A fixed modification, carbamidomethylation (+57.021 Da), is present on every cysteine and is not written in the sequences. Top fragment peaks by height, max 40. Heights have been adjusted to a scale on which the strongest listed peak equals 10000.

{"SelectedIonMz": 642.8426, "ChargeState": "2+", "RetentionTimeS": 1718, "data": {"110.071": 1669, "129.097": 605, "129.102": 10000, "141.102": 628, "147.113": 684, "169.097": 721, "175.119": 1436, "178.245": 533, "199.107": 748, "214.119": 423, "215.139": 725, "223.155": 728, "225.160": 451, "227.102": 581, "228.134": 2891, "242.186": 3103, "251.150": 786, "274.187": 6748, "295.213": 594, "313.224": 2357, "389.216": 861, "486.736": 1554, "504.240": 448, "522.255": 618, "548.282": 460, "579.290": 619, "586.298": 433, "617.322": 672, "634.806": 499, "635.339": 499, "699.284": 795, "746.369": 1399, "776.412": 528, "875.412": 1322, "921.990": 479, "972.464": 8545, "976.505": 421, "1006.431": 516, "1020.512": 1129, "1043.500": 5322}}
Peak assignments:
y1	175.119
y2	274.187
y3	389.216
y4	504.240
y5	617.322
y6	746.369
y7	875.412
y8	972.464
y8^2	486.736
y9	1043.500
y9^2	522.255
y10^2	586.298
b2	242.186
b3	313.224
b2-NH3	225.160
b3-H2O	295.213
int AP-CO	141.102
int AP	169.097
int PE-CO	199.107
int PE	227.102
int PEELDD	699.284
Candidate peptides:
  LKAPEELDDVR - 0.99
PTMs: none; Molecular formula: C55H93N15O20; Calculated monoisotopic mass: 1283.6721 Da; Intensity explained: 62%; Bonds covered: 10 of 10; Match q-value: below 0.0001; Measured neutral mass: 1283.671 Da; Stretches of unproven order: none

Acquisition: In terms of species, the sample is from Prevotella intermedia ATCC 25611 = DSM 20706. Sample details: strain: ATCC 25611; medium: brain-heart infusion and tryptic soy broth with hemin, vitamin K and cysteine; time: 24 h growth. The sample was digested using trypsin. MS/MS acquired on Orbitrap Fusion Lumos.